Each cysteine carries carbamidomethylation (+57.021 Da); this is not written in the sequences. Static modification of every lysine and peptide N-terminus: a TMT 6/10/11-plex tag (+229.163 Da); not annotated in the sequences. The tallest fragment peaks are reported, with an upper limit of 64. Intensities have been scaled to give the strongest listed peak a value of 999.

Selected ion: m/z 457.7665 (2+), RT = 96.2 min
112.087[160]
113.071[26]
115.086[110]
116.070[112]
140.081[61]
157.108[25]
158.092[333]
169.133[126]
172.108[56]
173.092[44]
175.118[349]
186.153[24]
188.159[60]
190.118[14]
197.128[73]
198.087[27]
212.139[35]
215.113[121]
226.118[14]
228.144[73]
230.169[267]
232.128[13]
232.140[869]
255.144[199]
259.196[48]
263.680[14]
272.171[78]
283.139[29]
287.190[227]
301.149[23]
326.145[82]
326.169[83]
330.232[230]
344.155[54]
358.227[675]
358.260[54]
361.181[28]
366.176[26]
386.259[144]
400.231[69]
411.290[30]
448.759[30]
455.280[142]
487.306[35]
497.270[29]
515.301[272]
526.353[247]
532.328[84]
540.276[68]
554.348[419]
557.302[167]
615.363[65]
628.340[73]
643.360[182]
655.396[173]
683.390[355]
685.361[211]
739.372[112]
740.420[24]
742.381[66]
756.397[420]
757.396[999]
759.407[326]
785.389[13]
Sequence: GAPVEGR
Confidence: firm, 99%
Theoretical neutral mass: 913.5184 Da; Share of listed intensity explained: 56%; Bond coverage: 6 of 6; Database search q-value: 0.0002; From protein: Uncharacterized protein (CHLRE_16g677000v5, A0A2K3CVB0); Protein positions: 626-632; Protein's organism: Chlamydomonas reinhardtii; Stretches of unproven order: none
Peak identities: 112.087 imm R-NH3; 157.108 y1-H2O; 158.092 y1-NH3; 169.133 PV-CO internal; 175.118 y1; 197.128 PV internal; 215.113 y2-NH3; 230.169 intact tag; 232.140 y2; 259.196 a1; 287.190 b1; 326.169 PVE internal; 330.232 a2; 344.155 y3-NH3; 358.227 b2; 361.181 y3; 448.759 prec-H2O 2+; 455.280 b3; 526.353 a4; 540.276 y5-NH3; 554.348 b4; 557.302 y5; 628.340 y6; 655.396 a5; 683.390 b5

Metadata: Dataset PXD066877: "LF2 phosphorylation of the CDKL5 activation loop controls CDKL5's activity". The sample comes from Chlamydomonas reinhardtii. The sample: method: TMT 6-plex, Q Exactive Plus. enzyme=trypsin. Peptides were fragmented with HCD.